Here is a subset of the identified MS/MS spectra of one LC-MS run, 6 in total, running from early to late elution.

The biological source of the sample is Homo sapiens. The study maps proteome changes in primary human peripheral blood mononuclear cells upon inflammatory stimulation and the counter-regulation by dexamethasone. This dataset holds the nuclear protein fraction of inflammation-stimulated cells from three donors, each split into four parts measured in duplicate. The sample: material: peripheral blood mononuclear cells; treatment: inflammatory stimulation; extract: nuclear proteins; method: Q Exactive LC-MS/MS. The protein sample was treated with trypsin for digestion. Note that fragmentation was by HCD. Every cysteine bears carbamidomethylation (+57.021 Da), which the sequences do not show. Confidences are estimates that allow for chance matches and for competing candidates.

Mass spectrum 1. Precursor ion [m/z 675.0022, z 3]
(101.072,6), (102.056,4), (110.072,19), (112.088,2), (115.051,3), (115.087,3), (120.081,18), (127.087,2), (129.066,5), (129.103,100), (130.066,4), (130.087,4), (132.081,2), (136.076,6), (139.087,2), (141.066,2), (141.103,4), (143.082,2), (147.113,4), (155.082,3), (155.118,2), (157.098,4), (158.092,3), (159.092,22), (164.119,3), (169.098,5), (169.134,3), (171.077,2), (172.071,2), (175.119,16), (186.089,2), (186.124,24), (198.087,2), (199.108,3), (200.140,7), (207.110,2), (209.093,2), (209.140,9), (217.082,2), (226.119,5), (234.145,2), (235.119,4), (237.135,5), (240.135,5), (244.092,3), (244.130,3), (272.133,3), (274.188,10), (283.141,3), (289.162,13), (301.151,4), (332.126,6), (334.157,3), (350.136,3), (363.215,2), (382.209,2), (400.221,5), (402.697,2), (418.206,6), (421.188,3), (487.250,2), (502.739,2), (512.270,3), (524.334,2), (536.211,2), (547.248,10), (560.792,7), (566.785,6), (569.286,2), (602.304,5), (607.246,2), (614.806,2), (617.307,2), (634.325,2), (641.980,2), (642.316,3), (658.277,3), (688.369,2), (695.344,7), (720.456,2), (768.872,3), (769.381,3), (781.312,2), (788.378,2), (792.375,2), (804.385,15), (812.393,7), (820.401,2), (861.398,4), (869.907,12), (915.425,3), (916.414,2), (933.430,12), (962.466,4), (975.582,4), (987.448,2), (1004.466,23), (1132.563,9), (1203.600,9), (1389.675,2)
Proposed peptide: VGKDSFWAKAEKEEENR
Assignment confidence: confident, 99%
Bonds covered: 15 of 16
Peaks accounted for: y1+ = 175.119 | y2+ = 289.162 | y3+ = 418.206 | y4+ = 547.248 | y6+ = 804.385 | y6++ = 402.697 | y7+ = 933.430 | y8+ = 1004.466 | y8++ = 502.739 | y9+ = 1132.563 | y9++ = 566.785 | y10+ = 1203.600 | y10++ = 602.304 | y11+ = 1389.675 | y11++ = 695.344 | y12++ = 768.872 | y13++ = 812.393 | y14++ = 869.907 | y16++ = 962.466 | y16+++ = 641.980 | b2+ = 157.098 | b4+ = 400.221 | b5+ = 487.250 | b5++ = 244.130 | b6+ = 634.325 | b7+ = 820.401 | y1-NH3+ = 158.092 | y2-NH3+ = 272.133 | y5-H2O+ = 658.277 | y7-H2O+ = 915.425 | y8-NH3+ = 987.448 | y14-NH3++ = 861.398 | b2-H2O+ = 139.087 | b4-H2O+ = 382.209 | a2+ = 129.103 | internal GK = 186.124 | internal AK = 200.140 | internal EN = 244.092 | internal GKD = 301.151 | internal DSF-H2O = 332.126 | internal FW = 334.157 | internal DSF = 350.136 | internal SFW = 421.188 | immonium E = 102.056 | immonium R-NH3 = 112.088 | immonium F = 120.081 | immonium W = 159.092 | y16+++ isotope = 642.316

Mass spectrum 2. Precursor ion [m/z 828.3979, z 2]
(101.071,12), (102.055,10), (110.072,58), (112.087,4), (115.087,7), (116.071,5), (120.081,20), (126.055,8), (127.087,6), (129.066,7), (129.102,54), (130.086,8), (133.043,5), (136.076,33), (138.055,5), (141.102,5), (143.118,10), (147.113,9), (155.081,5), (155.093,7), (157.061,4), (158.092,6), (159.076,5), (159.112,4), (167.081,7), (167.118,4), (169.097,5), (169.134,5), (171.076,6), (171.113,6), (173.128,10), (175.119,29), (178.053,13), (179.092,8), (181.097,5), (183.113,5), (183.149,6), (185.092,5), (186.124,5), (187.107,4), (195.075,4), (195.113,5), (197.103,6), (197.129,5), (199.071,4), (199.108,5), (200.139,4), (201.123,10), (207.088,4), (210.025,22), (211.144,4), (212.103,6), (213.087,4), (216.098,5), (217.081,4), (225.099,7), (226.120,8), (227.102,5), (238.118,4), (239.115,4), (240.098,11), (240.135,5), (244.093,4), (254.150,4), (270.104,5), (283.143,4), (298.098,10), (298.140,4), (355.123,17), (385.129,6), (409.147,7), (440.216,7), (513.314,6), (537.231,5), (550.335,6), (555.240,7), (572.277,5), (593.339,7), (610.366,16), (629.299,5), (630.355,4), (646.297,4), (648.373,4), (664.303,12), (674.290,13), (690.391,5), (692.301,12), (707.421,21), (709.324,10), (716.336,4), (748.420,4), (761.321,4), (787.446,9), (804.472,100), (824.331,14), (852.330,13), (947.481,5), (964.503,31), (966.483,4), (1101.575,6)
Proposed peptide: [Gln->pyro-Glu]-QQDLSHCPPPPQLR
Assignment confidence: confident, 99%
Bonds covered: 9 of 13
Peaks accounted for: y1+ = 175.119 | y4+ = 513.314 | y5+ = 610.366 | y6+ = 707.421 | y7+ = 804.472 | y8+ = 964.503 | b2+ = 240.098 | b3+ = 355.123 | b5+ = 555.240 | b6+ = 692.301 | b7+ = 852.330 | y1-NH3+ = 158.092 | y5-NH3+ = 593.339 | y6-NH3+ = 690.391 | y7-NH3+ = 787.446 | y8-NH3+ = 947.481 | b5-H2O+ = 537.231 | b6-H2O+ = 674.290 | a2+ = 212.103 | a6+ = 664.303 | a7+ = 824.331 | internal PP-CO = 167.118 | internal LS-CO = 173.128 | internal LS-H2O = 183.113 | internal PP = 195.113 | internal SH-CO = 197.103 | internal LS = 201.123 | internal SH-H2O = 207.088 | internal QD-CO = 216.098 | internal SH = 225.099 | internal PQ = 226.120 | internal QD = 244.093 | internal HC-CO = 270.104 | internal HC = 298.098 | internal SHC = 385.129 | immonium Q = 101.071 | immonium H = 110.072 | immonium R-NH3 = 112.087 | immonium C(cam) = 133.043

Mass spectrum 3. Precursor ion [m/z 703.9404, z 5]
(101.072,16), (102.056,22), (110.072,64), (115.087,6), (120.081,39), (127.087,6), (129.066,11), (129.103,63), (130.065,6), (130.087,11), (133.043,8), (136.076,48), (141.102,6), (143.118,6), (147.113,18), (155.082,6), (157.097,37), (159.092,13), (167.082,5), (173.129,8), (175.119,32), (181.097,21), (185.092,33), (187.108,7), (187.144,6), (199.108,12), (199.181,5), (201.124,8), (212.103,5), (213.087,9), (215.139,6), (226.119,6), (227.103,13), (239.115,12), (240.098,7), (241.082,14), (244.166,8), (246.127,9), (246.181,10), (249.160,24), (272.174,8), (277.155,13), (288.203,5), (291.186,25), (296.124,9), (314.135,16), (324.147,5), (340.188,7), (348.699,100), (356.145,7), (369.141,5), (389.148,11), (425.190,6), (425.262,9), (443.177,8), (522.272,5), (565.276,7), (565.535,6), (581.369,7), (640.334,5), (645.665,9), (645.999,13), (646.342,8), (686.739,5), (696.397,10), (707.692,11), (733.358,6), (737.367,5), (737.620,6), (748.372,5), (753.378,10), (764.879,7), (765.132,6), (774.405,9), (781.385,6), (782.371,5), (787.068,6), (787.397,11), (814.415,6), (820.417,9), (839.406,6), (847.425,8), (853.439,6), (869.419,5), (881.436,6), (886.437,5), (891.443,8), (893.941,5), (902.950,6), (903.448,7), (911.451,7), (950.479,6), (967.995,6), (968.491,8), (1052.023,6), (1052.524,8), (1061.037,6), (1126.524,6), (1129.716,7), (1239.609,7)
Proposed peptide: SPEEQCLDVVTHWIQEGEEGRPKDDRHLR
Assignment confidence: confident, 99%
Bonds covered: 16 of 28
Peaks accounted for: y1+ = 175.119 | y2+ = 288.203 | y3+ = 425.262 | y4+ = 581.369 | y4++ = 291.186 | y5+ = 696.397 | y5++ = 348.699 | y13+++ = 522.272 | y14++ = 847.425 | y15++ = 911.451 | y16++ = 967.995 | y16+++ = 645.665 | y17++ = 1061.037 | y17+++ = 707.692 | y18+++ = 753.378 | y19+++ = 787.068 | y22+++ = 891.443 | b2+ = 185.092 | b3+ = 314.135 | b4+ = 443.177 | y5-NH3++ = 340.188 | y17-H2O++ = 1052.023 | y17-NH3++ = 1052.524 | b2-H2O+ = 167.082 | b3-H2O+ = 296.124 | a2+ = 157.097 | internal VT-CO = 173.129 | internal PE-CO = 199.108 | internal VT = 201.124 | internal PE = 227.103 | internal TH = 239.115 | internal HW = 324.147 | internal PEE = 356.145 | internal CLD = 389.148 | internal THW = 425.190 | immonium Q = 101.072 | immonium E = 102.056 | immonium H = 110.072 | immonium C(cam) = 133.043 | immonium W = 159.092 | y16+++ isotope = 645.999 | y19+++ isotope = 787.397 | y16++ isotope = 968.491

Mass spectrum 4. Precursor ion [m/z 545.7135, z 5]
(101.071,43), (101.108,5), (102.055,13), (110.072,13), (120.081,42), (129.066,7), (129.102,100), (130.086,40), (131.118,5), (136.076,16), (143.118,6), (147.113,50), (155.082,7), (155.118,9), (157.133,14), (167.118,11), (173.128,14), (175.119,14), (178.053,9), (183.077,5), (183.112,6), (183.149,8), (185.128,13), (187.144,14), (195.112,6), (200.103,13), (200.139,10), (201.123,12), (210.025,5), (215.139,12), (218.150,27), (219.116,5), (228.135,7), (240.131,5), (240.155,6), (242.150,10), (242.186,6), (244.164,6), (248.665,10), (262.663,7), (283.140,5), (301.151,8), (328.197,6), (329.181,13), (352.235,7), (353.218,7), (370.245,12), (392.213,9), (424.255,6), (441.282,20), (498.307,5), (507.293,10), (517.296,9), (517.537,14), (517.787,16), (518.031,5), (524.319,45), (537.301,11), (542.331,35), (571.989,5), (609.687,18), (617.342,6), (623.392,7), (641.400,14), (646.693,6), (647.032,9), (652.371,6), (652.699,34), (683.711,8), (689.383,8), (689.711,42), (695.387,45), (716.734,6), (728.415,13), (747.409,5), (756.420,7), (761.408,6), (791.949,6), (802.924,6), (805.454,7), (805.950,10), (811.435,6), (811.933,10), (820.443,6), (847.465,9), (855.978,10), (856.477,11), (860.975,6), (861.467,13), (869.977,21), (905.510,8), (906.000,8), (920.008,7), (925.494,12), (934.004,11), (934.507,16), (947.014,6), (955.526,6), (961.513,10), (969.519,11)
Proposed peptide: KLQATVQELQKRLDRLEETVQAK
Assignment confidence: confident, 99%
Bonds covered: 11 of 22
Peaks accounted for: y1+ = 147.113 | y2+ = 218.150 | y9++ = 537.301 | y14+++ = 571.989 | y15+++ = 609.687 | y16+++ = 652.699 | y17+++ = 695.387 | y18+++ = 728.415 | b2+ = 242.186 | b3+ = 370.245 | b4+ = 441.282 | b5+ = 542.331 | b6+ = 641.400 | y1-H2O+ = 129.102 | y1-NH3+ = 130.086 | y2-H2O+ = 200.139 | y2-NH3+ = 201.123 | y3-H2O+ = 328.197 | y3-NH3+ = 329.181 | y15-NH3++ = 905.510 | b3-H2O+ = 352.235 | b3-NH3+ = 353.218 | b4-NH3+ = 424.255 | b5-H2O+ = 524.319 | b5-H2O++ = 262.663 | b6-H2O+ = 623.392 | a1+ = 101.108 | internal QAT-H2O = 283.140 | internal QAT = 301.151 | immonium Q = 101.071 | immonium E = 102.055

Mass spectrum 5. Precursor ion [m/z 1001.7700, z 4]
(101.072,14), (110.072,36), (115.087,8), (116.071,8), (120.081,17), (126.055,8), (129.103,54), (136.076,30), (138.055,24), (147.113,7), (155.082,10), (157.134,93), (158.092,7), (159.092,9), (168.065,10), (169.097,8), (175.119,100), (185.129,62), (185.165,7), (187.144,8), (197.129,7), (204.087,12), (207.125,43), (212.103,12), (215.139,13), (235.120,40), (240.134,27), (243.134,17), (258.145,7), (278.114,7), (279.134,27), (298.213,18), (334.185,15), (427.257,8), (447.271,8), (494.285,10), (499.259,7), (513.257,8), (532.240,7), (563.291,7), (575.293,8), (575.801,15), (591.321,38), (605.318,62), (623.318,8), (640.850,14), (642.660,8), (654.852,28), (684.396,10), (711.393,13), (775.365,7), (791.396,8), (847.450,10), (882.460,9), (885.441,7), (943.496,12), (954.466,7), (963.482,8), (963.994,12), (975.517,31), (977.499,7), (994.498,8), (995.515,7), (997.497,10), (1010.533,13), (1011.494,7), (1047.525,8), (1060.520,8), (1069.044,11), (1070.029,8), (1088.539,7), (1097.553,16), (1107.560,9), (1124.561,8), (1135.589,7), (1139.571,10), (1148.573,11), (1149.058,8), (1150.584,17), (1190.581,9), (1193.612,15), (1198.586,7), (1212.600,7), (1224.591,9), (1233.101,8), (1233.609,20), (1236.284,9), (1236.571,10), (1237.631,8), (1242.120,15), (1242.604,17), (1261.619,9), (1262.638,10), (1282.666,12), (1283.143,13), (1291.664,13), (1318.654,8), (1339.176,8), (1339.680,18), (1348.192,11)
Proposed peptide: AIIEKEYQPHVIVSTTGPNPFTTLTDRELEEYRR at M+1
Assignment confidence: probable, 90%
Bonds covered: 20 of 33
Peaks accounted for: y1+ = 175.119 | y3+ = 494.285 | y4+ = 623.318 | y7+ = 994.498 | y8+ = 1150.584 | y8++ = 575.801 | y15++ = 963.482 | y15+++ = 642.660 | y17++ = 1069.044 | y18++ = 1097.553 | y20++ = 1198.586 | y21++ = 1242.120 | y22++ = 1291.664 | y23++ = 1348.192 | b2+ = 185.129 | b3+ = 298.213 | b4+ = 427.257 | b6+ = 684.396 | b7+ = 847.450 | b8+ = 975.517 | b10++ = 605.318 | b11++ = 654.852 | b12++ = 711.393 | b23++ = 1262.638 | y1-NH3+ = 158.092 | y16-H2O++ = 1011.494 | y17-NH3++ = 1060.520 | y18-H2O++ = 1088.539 | y19-NH3++ = 1139.571 | y21-H2O++ = 1233.101 | y21-NH3++ = 1233.609 | y22-NH3++ = 1283.143 | y23-H2O++ = 1339.176 | y23-NH3++ = 1339.680 | b6-NH3++ = 334.185 | a2+ = 157.134 | internal GP = 155.082 | internal TL-CO = 187.144 | internal TL-H2O = 197.129 | internal PH-CO = 207.125 | internal PN = 212.103 | internal TL = 215.139 | internal PH = 235.120 | internal EK-H2O = 240.134 | internal IE = 243.134 | internal EK = 258.145 | internal PHVI = 447.271 | immonium Q = 101.072 | immonium H = 110.072 | immonium F = 120.081 | immonium Y = 136.076

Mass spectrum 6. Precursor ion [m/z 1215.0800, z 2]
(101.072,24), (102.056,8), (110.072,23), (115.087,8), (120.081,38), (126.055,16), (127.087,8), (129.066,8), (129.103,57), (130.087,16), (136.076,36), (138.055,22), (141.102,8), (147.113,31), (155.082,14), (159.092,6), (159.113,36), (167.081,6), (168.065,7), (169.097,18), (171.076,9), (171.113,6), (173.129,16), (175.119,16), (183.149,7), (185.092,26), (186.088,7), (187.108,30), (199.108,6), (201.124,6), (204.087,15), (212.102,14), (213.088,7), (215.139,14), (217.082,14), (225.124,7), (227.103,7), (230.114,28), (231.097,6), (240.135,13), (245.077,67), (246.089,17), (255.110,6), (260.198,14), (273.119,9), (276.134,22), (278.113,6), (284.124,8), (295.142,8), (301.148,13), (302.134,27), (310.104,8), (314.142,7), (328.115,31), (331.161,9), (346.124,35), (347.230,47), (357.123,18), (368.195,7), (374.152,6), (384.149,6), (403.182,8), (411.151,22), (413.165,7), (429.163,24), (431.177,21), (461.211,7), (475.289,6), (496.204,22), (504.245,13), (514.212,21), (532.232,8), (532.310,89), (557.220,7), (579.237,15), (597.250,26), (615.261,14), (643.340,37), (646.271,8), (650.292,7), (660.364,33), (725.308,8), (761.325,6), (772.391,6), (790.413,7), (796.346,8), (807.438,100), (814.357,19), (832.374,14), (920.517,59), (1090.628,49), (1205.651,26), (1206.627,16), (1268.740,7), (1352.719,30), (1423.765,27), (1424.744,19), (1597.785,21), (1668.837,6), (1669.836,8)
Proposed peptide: [Carbamyl]-SVDETTQAMAFDGIIFQGQSLK
Assignment confidence: probable, 90%
Bonds covered: 13 of 21
Peaks accounted for: y1+ = 147.113 | y2+ = 260.198 | y3+ = 347.230 | y4+ = 475.289 | y5+ = 532.310 | y6+ = 660.364 | y7+ = 807.438 | y8+ = 920.517 | y10+ = 1090.628 | y11+ = 1205.651 | y12+ = 1352.719 | y13+ = 1423.765 | b2+ = 230.114 | y1-H2O+ = 129.103 | y1-NH3+ = 130.087 | y6-NH3+ = 643.340 | y7-NH3+ = 790.413 | b2-H2O+ = 212.102 | b5-H2O+ = 557.220 | internal GQS-H2O = 255.110 | internal GQS = 273.119 | internal DET-H2O = 328.115 | internal TTQ = 331.161 | internal DET = 346.124 | immonium Q = 101.072 | immonium E = 102.056 | immonium F = 120.081